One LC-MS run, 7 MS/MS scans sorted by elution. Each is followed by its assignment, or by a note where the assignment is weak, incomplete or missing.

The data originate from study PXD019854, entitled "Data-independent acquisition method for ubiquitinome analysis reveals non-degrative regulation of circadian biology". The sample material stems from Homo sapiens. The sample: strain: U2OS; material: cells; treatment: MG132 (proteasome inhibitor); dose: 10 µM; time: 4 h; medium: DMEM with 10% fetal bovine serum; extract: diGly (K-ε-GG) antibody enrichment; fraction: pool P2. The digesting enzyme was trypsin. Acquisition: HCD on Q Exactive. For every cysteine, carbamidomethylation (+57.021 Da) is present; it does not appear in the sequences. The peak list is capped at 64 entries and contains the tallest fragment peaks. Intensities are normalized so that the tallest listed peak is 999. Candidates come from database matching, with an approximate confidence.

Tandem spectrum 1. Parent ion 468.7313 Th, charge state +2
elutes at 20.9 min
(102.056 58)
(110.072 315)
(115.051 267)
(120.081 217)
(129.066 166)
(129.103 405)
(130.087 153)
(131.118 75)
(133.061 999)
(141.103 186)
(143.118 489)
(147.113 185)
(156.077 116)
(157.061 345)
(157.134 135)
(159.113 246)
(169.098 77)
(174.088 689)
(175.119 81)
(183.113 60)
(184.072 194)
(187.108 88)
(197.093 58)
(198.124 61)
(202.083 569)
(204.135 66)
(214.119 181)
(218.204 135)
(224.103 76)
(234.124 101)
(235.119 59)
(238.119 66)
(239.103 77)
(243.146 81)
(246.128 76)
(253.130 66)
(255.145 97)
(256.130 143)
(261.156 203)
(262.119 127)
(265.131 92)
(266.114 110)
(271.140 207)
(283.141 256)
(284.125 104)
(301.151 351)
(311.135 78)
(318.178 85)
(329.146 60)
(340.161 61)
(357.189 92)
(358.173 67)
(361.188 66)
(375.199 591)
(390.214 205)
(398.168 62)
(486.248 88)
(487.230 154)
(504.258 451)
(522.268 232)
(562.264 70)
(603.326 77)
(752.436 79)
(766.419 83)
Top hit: NSVNFK(gg)N (near certain, 99%)
Formula: C39H61N13O14; Calculated monoisotopic mass: 935.4461 Da; Observed mass: 935.448 Da; Residues whose order the peaks leave open: N1-S2
Annotation:
m/z 115.051: y1-H2O
m/z 120.081: Imm-F
m/z 133.061: y1
m/z 174.088: a2
m/z 184.072: b2-H2O
m/z 202.083: b2
m/z 283.141: b3-H2O
m/z 284.125: b3-NH3
m/z 301.151: b3
m/z 357.189: y2-H2O
m/z 358.173: y2-NH3
m/z 361.188: internal VNF
m/z 375.199: y2
m/z 398.168: b4-NH3
m/z 504.258: y3-H2O
m/z 522.268: y3
m/z 562.264: b5
m/z 603.326: internal VNFK(gg)

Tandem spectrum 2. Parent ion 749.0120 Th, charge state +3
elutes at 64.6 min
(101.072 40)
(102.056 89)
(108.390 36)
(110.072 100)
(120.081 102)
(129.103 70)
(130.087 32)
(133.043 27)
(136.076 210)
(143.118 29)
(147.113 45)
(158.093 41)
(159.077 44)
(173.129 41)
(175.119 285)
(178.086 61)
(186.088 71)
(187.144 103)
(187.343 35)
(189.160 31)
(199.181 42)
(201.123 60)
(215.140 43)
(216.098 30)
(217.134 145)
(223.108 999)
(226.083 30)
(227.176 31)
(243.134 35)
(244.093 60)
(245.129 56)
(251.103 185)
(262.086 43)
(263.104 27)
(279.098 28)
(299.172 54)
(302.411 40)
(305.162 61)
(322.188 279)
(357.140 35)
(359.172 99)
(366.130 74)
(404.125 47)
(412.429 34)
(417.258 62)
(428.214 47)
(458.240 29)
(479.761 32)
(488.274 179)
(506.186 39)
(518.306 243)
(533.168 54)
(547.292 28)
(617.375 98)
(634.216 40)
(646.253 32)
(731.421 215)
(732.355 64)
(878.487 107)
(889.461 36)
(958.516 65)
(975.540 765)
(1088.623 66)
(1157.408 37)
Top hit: SYN(deam)GTTCENELPFNVTK(gg)R (very likely, 90%)
Formula: C94H145N27O35S; Calculated monoisotopic mass: 2244.0117 Da; Observed mass: 2244.014 Da; Residues whose order the peaks leave open: S1-Y2, G4-E10
Annotation:
m/z 102.056: Imm-E
m/z 120.081: Imm-F
m/z 133.043: Imm-C(cam)
m/z 136.076: Imm-Y
m/z 158.093: y1-NH3
m/z 159.077: internal GT
m/z 173.129: internal VT-CO
m/z 175.119: y1
m/z 201.123: internal VT
m/z 215.140: internal EL-CO
m/z 216.098: internal EN-CO
m/z 217.134: internal PF-CO
m/z 223.108: a2
m/z 226.083: internal EN-H2O
m/z 243.134: internal EL
m/z 244.093: internal EN
m/z 245.129: internal PF
m/z 251.103: b2
m/z 262.086: internal TC
m/z 279.098: internal YN(deam)
m/z 359.172: internal PFN
m/z 366.130: b3
m/z 404.125: internal CEN
m/z 417.258: y2
m/z 458.240: internal PFNV
m/z 479.761: y7-NH3 2+
m/z 488.274: y7 2+
m/z 506.186: b5-H2O
m/z 518.306: y3
m/z 533.168: internal CENE
m/z 617.375: y4
m/z 731.421: y5
m/z 878.487: y6
m/z 958.516: y7-NH3
m/z 975.540: y7
m/z 1088.623: y8
m/z 1157.408: b10

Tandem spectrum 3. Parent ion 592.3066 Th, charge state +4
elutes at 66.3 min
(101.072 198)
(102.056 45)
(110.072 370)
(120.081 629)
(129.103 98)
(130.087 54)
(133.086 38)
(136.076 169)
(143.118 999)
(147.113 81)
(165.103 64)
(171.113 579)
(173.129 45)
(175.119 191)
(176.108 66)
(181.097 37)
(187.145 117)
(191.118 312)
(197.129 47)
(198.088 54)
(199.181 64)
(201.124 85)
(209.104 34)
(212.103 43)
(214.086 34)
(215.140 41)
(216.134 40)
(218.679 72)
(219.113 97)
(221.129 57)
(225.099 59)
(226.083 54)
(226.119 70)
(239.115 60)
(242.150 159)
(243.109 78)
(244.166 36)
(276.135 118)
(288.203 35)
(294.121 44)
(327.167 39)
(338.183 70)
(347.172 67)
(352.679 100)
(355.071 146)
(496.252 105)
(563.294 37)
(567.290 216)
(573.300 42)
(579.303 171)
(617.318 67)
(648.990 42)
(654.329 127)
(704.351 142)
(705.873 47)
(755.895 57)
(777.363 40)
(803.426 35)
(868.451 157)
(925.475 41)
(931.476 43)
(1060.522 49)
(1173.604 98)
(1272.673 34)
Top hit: no reliable match
Observed mass: 2365.197 Da

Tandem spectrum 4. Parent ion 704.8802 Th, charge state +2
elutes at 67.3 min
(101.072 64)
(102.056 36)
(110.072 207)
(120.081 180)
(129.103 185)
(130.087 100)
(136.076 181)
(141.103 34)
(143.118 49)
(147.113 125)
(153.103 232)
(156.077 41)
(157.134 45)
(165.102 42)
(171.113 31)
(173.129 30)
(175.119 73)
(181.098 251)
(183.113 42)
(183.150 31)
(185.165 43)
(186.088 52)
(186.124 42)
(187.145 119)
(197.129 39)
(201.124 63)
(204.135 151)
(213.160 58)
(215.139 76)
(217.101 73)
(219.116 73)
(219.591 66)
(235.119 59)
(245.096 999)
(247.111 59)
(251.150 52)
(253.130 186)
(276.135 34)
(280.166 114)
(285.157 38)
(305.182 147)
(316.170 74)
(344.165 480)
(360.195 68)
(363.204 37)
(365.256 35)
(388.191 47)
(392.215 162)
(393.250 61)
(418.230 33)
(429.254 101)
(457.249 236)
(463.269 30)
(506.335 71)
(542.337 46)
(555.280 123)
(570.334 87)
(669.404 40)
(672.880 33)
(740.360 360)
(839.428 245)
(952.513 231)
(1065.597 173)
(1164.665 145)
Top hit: PM(ox)VLLVGQYSTGK (near certain, 98%)
Formula: C63H105N15O19S; Calculated monoisotopic mass: 1407.7432 Da; Observed mass: 1407.746 Da; Residues whose order the peaks leave open: P1-M2, G7-Q8
Annotation:
m/z 101.072: Imm-Q
m/z 129.103: y1-H2O
m/z 130.087: y1-NH3
m/z 136.076: Imm-Y
m/z 147.113: y1
m/z 181.098: b2-CH4SO
m/z 185.165: internal VL-CO
m/z 186.088: internal GQ
m/z 186.124: y2-H2O
m/z 204.135: y2
m/z 213.160: internal VL
m/z 217.101: a2
m/z 219.116: internal M(ox)V-CO
m/z 245.096: b2
m/z 247.111: internal M(ox)V
m/z 280.166: b3-CH4SO
m/z 285.157: internal VGQ
m/z 305.182: y3
m/z 316.170: a3
m/z 344.165: b3
m/z 360.195: internal M(ox)VL
m/z 392.215: y4
m/z 393.250: b4-CH4SO
m/z 429.254: a4
m/z 457.249: b4
m/z 506.335: b5-CH4SO
m/z 542.337: a5
m/z 555.280: y5
m/z 570.334: b5
m/z 669.404: b6
m/z 672.880: prec-CH4SO 2+
m/z 740.360: y7
m/z 839.428: y8
m/z 952.513: y9
m/z 1065.597: y10
m/z 1164.665: y11

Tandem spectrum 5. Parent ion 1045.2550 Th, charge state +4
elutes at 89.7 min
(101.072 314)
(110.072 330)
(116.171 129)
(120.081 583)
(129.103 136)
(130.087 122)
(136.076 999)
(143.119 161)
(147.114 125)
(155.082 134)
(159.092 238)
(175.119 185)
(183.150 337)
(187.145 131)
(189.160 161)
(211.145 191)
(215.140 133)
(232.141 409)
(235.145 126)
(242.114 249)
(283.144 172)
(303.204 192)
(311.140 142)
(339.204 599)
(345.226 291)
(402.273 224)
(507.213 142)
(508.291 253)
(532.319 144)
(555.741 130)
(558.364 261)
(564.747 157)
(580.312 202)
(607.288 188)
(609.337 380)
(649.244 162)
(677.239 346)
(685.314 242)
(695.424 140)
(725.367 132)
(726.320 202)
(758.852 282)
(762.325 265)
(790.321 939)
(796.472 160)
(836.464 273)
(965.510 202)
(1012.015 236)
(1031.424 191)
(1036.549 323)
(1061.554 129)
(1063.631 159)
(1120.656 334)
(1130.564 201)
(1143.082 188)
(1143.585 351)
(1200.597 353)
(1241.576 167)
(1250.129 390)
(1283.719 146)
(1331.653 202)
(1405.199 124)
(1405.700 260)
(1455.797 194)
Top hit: APIQTYVLGAN(deam)NQETVK(gg)YFQDADGCELAENITYLGR selected as M+1 (long shot, 15%); APIQTYVLGANN(deam)QETVK(gg)YFQDADGCELAENITYLGR selected as M+1 (long shot, 15%); APIQTYVLGANNQETVK(gg)YFQDADGCELAENITYLGR selected as M+2 (long shot, 15%); something unlisted (toss-up, 55%)
A deamidated peptide is hard to tell from a heavier isotope of the unmodified one.
Observed mass: 4176.991 Da (M+1 peak)
Annotation under the best match:
m/z 101.072: Imm-Q
m/z 120.081: Imm-F
m/z 136.076: Imm-Y
m/z 175.119: y1
m/z 232.141: y2
m/z 339.204: internal PIQ
m/z 345.226: y3
m/z 508.291: y4
m/z 609.337: y5
m/z 836.464: y7
m/z 965.510: y8
m/z 1036.549: y9

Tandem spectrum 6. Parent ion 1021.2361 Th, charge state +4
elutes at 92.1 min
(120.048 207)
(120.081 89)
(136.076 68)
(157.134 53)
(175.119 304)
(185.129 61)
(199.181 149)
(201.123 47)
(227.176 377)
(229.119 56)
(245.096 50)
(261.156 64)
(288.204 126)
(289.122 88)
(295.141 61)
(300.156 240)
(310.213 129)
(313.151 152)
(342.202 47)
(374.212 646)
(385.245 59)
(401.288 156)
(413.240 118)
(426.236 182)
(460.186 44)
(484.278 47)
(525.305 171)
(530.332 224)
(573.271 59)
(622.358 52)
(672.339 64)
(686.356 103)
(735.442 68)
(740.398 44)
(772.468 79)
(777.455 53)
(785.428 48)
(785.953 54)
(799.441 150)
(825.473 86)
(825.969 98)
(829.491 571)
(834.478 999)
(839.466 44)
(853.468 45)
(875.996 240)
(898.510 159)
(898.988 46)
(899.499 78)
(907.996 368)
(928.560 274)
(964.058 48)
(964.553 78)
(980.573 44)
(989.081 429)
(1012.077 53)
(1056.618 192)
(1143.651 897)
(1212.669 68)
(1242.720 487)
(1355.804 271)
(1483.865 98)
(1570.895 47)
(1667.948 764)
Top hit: unidentified
Observed mass: 4080.915 Da

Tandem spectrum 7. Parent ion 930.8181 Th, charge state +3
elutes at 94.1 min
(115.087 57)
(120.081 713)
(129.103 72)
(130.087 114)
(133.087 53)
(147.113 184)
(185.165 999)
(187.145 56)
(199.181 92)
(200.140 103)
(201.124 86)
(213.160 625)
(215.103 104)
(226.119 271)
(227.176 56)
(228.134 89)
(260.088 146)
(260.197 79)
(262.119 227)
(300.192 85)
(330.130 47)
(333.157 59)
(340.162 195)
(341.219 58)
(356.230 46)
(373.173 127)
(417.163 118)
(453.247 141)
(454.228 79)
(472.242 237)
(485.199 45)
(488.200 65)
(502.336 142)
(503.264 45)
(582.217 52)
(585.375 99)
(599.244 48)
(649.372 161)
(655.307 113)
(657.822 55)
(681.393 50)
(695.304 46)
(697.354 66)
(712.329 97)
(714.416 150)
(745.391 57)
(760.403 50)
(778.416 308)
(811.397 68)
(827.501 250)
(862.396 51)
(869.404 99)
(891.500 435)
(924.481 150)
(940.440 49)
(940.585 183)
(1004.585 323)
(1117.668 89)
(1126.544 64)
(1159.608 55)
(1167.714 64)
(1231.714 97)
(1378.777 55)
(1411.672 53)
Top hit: VLSGDPQNLSDVDAFNLLLEM(ox)K(gg)LK selected as M+1 (near certain, 99%)
Formula: C122H201N31O41S; Calculated monoisotopic mass: 2788.4317 Da; Observed mass: 2789.432 Da (M+1 peak); Residues whose order the peaks leave open: V1-L2, G4-D5, P6-Q7, S10-D11, V12-A14
Annotation:
m/z 120.081: Imm-F
m/z 129.103: y1-H2O
m/z 130.087: y1-NH3
m/z 147.113: y1
m/z 185.165: a2
m/z 199.181: internal LL-CO
m/z 200.140: internal NL-CO
m/z 201.124: internal LS
m/z 213.160: b2
m/z 215.103: internal DV
m/z 226.119: internal PQ
m/z 227.176: internal LL
m/z 228.134: internal NL
m/z 260.088: internal SGD
m/z 260.197: y2
m/z 262.119: internal FN
m/z 300.192: b3
m/z 330.130: internal DVD
m/z 333.157: internal AFN
m/z 340.162: internal PQN
m/z 341.219: internal NLL
m/z 356.230: internal K(gg)L
m/z 373.173: internal LSGD
m/z 417.163: internal SDVD
m/z 453.247: internal PQNL
m/z 454.228: b5-H2O
m/z 472.242: b5
m/z 502.336: y3
m/z 503.264: internal M(ox)K(gg)L
m/z 585.375: y4-CH4SO
m/z 649.372: y4
m/z 655.307: internal PQNLSD
m/z 697.354: b7
m/z 714.416: y5-CH4SO
m/z 760.403: y5-H2O
m/z 778.416: y5
m/z 811.397: b8
m/z 827.501: y6-CH4SO
m/z 891.500: y6
m/z 924.481: b9
m/z 940.585: y7-CH4SO
m/z 1004.585: y7
m/z 1117.668: y8
m/z 1126.544: b11
m/z 1159.608: y19 2+
m/z 1167.714: y9-CH4SO
m/z 1231.714: y9
m/z 1378.777: y10
m/z 1411.672: b14